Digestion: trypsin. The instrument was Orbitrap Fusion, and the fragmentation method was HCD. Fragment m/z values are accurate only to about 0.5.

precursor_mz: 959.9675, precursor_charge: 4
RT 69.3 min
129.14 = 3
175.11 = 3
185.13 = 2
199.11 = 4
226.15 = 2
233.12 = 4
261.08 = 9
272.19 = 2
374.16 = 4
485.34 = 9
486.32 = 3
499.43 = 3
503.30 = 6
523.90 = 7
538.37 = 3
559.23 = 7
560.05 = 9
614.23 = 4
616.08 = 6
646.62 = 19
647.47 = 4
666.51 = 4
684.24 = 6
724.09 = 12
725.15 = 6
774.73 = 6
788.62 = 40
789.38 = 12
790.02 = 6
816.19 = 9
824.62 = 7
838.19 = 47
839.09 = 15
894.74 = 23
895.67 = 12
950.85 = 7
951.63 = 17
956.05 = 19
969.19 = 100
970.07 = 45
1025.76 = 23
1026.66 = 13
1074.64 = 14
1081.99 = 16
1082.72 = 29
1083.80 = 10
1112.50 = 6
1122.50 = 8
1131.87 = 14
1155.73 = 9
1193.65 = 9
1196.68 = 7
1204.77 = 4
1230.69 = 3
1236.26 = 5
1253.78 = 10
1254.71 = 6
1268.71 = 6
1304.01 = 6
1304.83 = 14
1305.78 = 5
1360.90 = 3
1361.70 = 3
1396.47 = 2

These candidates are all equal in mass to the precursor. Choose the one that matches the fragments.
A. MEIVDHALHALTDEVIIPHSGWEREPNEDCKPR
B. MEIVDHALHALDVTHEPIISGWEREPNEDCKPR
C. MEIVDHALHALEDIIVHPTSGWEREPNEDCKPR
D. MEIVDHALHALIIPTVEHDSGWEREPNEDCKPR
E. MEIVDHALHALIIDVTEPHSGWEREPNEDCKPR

Option A, MEIVDHALHALTDEVIIPHSGWEREPNEDCKPR.

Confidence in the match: very strong
Fragment matches: 175.11: y(1) | 233.12: a(2) | 261.08: b(2) | 272.19: y(2) | 374.16: b(3) | 485.34: y(4)-H2O | 503.30: y(4) | 523.90: b(9)^2 | 559.23: b(10)^2 | 616.08: b(11)^2 | 646.62: y(16)^3 | 666.51: b(12)^2 | 684.24: y(17)^3 | 724.09: b(13)^2 | 788.62: b(14)^2 | 838.19: b(15)^2 | 894.74: b(16)^2 | 950.85: b(17)^2 | 969.19: y(16)^2 | 1025.76: y(17)^2 | 1081.99: y(18)^2 | 1122.50: y(29)^3 or y(19)-H2O^2 | 1131.87: y(19)^2 | 1230.69: b(11) | 1253.78: y(21)^2 | 1304.01: y(22)^2 | 1360.90: y(23)^2 | 1396.47: y(24)^2